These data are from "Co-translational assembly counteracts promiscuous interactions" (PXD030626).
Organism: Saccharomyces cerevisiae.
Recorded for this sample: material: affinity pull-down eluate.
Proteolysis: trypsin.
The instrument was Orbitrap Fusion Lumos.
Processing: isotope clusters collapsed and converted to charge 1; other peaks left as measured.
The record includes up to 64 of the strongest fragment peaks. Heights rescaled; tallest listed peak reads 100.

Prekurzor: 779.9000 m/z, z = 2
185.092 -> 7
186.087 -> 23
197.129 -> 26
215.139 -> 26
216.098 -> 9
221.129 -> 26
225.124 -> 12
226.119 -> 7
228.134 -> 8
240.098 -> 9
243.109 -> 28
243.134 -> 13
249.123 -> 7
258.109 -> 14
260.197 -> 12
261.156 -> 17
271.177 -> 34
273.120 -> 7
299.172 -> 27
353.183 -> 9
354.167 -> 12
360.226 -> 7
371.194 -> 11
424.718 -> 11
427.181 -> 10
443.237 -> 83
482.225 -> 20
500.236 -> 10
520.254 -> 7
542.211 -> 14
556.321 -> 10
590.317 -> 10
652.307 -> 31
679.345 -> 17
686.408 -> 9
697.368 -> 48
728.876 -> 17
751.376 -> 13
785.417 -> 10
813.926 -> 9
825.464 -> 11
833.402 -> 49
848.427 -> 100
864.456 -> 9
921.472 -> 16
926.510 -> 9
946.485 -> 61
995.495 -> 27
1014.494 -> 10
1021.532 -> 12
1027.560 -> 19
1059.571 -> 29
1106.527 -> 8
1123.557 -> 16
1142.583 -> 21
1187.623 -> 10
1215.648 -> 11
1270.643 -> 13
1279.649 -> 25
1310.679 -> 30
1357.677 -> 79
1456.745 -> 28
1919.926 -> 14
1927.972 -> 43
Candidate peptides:
- ELEQIINETEVNK (confident, 99%)
Modifications: none
Elemental formula: C66H111N17O26
Cleavages seen: 8 of 12
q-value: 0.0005
Source protein: Spindle pole body component SPC97 (SPC97, P38863)
Residues: 172-184
Species: Saccharomyces cerevisiae
Measured neutral mass: 1557.785 Da
Peak identities:
- a2, 215.139
- b2-18, 225.124
- b2, 243.134
- y2, 261.156
- internal LEQ-18, 353.183
- b3-18, 354.167
- y3, 360.226
- internal LEQ, 371.194
- b4-18, 482.225
- b4, 500.236
- y5, 590.317
- y7, 833.402
- y8, 946.485
- y9, 1059.571
- y10, 1187.623